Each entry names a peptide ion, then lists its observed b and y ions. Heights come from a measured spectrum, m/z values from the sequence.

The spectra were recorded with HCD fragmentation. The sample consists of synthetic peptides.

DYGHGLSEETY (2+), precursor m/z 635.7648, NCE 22
- 182.081,100.0 y_1
- 279.098,5.2 b_2
- 283.129,86.2 y_2
- 336.119,0.6 b_3
- 412.171,6.4 y_3
- 430.183,2.4 b_8++
- 473.178,3.7 b_4
- 494.704,24.4 b_9++
- 496.720,0.5 y_9++
- 530.199,2.2 b_5
- 541.214,2.0 y_4
- 545.228,70.2 b_10++
- 578.251,1.4 y_10++
- 628.246,4.7 y_5
- 643.283,19.8 b_6
- 730.315,9.3 b_7
- 798.352,0.9 y_7
- 859.358,17.8 b_8
- 935.411,0.4 y_8
- 988.401,69.1 b_9
- 992.432,6.8 y_9
- 1089.448,49.6 b_10

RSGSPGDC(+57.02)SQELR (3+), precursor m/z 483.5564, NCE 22
- 175.119,14.7 y_1
- 243.127,6.3 b_5++
- 244.140,0.7 b_2
- 271.638,7.7 b_6++
- 273.156,8.0 y_4++
- 288.203,20.9 y_2
- 301.162,2.1 b_3
- 316.672,16.4 y_5++
- 329.151,43.2 b_7++
- 388.194,83.0 b_4
- 396.687,45.8 y_6++
- 409.167,28.0 b_8++
- 417.246,40.7 y_3
- 452.683,10.2 b_9++
- 454.201,13.1 y_7++
- 516.712,6.5 b_10++
- 531.238,25.3 y_9++
- 542.268,36.5 b_6
- 545.304,60.2 y_4
- 581.233,15.6 b_11++
- 632.336,100.0 y_5
- 637.775,5.4 b_12++
- 657.295,76.8 b_7
- 792.367,34.6 y_6
- 817.326,17.3 b_8
- 904.358,5.5 b_9
- 907.394,7.5 y_7
- 964.415,6.4 y_8
- 1032.416,1.1 b_10
- 1161.459,2.2 b_11

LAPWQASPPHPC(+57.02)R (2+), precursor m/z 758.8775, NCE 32
- 175.119,9.1 y_1
- 185.128,5.3 b_2
- 282.181,2.5 b_3
- 335.150,2.2 y_2
- 382.187,4.8 y_6++
- 432.202,45.3 y_3
- 468.261,2.0 b_4
- 525.251,6.0 y_9++
- 569.261,3.4 y_4
- 596.319,2.6 b_5
- 618.291,9.6 y_10++
- 666.314,13.3 y_5
- 666.817,71.7 y_11++
- 702.336,12.7 y_12++
- 754.388,2.2 b_7
- 763.367,100.0 y_6
- 850.399,45.7 y_7
- 921.436,58.4 y_8
- 1049.495,47.0 y_9
- 1085.553,5.3 b_10
- 1235.574,10.0 y_10
- 1332.627,10.3 y_11

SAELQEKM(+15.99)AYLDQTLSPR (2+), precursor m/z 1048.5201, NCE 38
- 159.076,51.3 b_2
- 175.119,8.9 y_1
- 272.172,24.8 y_2
- 288.119,100.0 b_3
- 359.204,23.7 y_3
- 401.203,28.4 b_4
- 472.288,12.3 y_4
- 529.262,8.6 b_5
- 573.336,9.7 y_5
- 658.304,9.5 b_6
- 701.394,92.3 y_6
- 816.421,32.6 y_7
- 869.422,11.1 b_15++
- 929.505,35.3 y_8
- 1092.568,41.5 y_9
- 1163.605,56.4 y_10
- 1310.641,7.3 y_11

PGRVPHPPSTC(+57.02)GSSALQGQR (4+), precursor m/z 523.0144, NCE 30
- 155.081,0.7 b_2
- 175.119,6.7 y_1
- 244.632,5.6 y_4++
- 301.174,9.9 y_5++
- 303.178,2.7 y_2
- 311.183,0.8 b_3
- 322.685,2.6 b_6++
- 336.693,2.2 y_6++
- 360.199,71.6 y_3
- 371.211,1.7 b_7++
- 380.209,1.1 y_7++
- 410.251,2.0 b_4
- 415.205,1.6 b_12+++
- 444.216,3.5 b_13+++
- 463.254,2.0 b_9++
- 488.258,100.0 y_4
- 496.905,1.2 b_15+++
- 513.778,10.2 b_10++
- 593.793,8.5 b_11++
- 601.342,43.1 y_5
- 622.304,28.7 b_12++
- 644.363,25.6 b_6
- 665.820,14.6 b_13++
- 672.379,16.5 y_6
- 709.336,24.3 b_14++
- 723.344,1.4 y_14++
- 744.854,66.6 b_15++
- 759.411,11.2 y_7
- 801.396,10.7 b_16++
- 903.464,1.3 y_9

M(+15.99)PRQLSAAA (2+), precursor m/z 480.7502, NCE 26
- 161.092,41.6 y_2
- 232.129,4.9 y_3
- 245.095,0.5 b_2
- 265.131,1.2 b_4++
- 319.161,2.6 y_4
- 321.673,8.3 b_5++
- 365.189,33.4 b_6++
- 400.708,40.8 b_7++
- 432.245,0.4 y_5
- 436.226,24.2 b_8++
- 529.255,4.1 b_4
- 642.339,16.7 b_5
- 716.405,0.8 y_7
- 729.371,29.3 b_6
- 800.408,100.0 b_7
- 813.458,1.4 y_8
- 871.445,14.6 b_8

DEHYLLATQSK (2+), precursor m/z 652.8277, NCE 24
- 147.113,12.2 y_1
- 234.145,10.9 y_2
- 245.077,4.9 b_2
- 362.203,5.3 y_3
- 382.136,49.6 b_3
- 463.251,17.8 y_4
- 472.230,4.5 b_8++
- 530.793,100.0 y_9++
- 534.288,27.4 y_5
- 545.199,28.9 b_4
- 595.314,29.2 y_10++
- 647.372,31.3 y_6
- 658.283,28.8 b_5
- 760.456,49.0 y_7
- 771.367,20.0 b_6
- 842.404,13.7 b_7
- 923.520,44.4 y_8
- 943.452,5.1 b_8
- 1060.579,4.5 y_9

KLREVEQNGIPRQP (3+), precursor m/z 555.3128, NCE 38
- 116.071,29.4 y_1
- 242.186,4.5 b_2
- 244.129,5.7 y_2
- 249.145,7.5 y_4++
- 400.230,25.5 y_3
- 442.253,6.5 b_7++
- 497.283,100.0 y_4
- 499.275,4.2 b_8++
- 527.786,5.9 b_9++
- 610.367,7.2 y_5
- 626.398,4.2 b_5
- 667.389,16.9 y_6
- 755.441,12.8 b_6
- 768.418,9.0 y_13++
- 781.432,12.6 y_7
- 883.500,5.2 b_7
- 909.490,5.8 y_8
- 1054.564,6.9 b_9

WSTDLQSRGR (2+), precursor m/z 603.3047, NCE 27
- 175.119,9.4 y_1
- 232.140,8.0 y_2
- 274.119,8.5 b_2
- 358.712,100.0 y_6++
- 416.225,4.3 y_7++
- 466.749,9.9 y_8++
- 475.274,5.7 y_4
- 510.265,13.6 y_9++
- 716.416,5.9 y_6
- 932.491,5.6 y_8
- 974.469,7.5 b_8
- 1031.490,8.9 b_9